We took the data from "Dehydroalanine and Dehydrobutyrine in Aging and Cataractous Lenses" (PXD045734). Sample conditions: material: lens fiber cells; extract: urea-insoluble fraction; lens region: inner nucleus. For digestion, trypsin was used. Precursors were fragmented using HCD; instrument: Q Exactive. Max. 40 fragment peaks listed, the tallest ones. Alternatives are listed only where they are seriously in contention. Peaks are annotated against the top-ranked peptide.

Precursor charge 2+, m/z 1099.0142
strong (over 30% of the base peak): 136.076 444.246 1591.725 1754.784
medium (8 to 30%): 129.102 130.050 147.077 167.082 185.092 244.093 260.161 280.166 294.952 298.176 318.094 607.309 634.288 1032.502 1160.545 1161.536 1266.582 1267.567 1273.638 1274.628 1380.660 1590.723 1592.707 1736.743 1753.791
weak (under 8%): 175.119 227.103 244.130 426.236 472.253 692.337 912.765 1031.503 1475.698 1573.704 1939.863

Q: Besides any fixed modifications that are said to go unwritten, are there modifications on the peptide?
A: Modifications to report: none.

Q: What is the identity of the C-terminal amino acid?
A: Q (glutamine).

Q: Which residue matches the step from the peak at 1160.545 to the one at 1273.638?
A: The spacing comes out at 113.093. That corresponds to leucine or isoleucine (L/I), residue mass 113.084.

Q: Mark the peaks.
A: y(1) (147.077), y(2) (260.161), y(4) (444.246), y(5) (607.309), b(2) (244.093), b(8) (1031.503), b(9) (1160.545), b(10) (1273.638), b(12) (1475.698), b(13) (1590.723), b(14) (1753.791), y(1)-17 (130.050), y(4)-18 (426.236), b(13)-17 (1573.704), b(14)-17 (1736.743), int(PS-18) (167.082), int(PS) (185.092), int(PSL-18) (280.166), int(PSL) (298.176), int(SDD) (318.094), imm(Y) (136.076), b(13) 13C (1591.725), b(14) 13C (1754.784)

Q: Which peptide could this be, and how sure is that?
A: ENFIGRQWEISDDYPSLQ (confident)